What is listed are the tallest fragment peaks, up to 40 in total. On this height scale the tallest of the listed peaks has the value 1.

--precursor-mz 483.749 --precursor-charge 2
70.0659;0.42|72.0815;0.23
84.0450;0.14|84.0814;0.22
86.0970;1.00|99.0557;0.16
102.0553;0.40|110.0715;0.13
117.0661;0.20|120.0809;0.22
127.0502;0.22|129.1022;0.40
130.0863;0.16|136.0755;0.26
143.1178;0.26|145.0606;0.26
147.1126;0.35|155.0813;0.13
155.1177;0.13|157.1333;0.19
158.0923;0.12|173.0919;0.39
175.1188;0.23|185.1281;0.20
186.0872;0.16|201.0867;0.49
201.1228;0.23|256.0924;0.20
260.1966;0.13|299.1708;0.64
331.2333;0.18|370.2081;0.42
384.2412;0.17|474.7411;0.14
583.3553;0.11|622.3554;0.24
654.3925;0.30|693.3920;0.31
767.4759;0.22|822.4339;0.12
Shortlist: {"GSEAYQALK": "firm, 99%"}
Chemical formula: C42H67N11O15
Theoretical neutral mass: 965.4818 Da
Bonds covered: 6 of 8
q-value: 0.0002
Identified fragments: 84.0450 [immonium E-H2O], 84.0814 [immonium K-NH3], 86.0970 [immonium L/I], 102.0553 [immonium E], 117.0661 [a2], 127.0502 [b2-H2O], 129.1022 [y1-H2O], 130.0863 [y1-NH3], 136.0755 [immonium Y], 145.0606 [b2], 147.1126 [y1], 256.0924 [b3-H2O], 260.1966 [y2], 331.2333 [y3], 474.7411 [precursor-H2O++], 622.3554 [y5], 693.3920 [y6], 822.4339 [y7]

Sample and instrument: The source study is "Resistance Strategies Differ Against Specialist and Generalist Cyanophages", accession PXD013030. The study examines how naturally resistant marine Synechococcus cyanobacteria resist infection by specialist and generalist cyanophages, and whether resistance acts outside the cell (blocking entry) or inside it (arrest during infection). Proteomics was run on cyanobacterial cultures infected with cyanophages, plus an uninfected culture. Sample details: organism: Synechococcus; treatment: uninfected. Proteolysis was carried out with trypsin. Acquired on Q Exactive with HCD.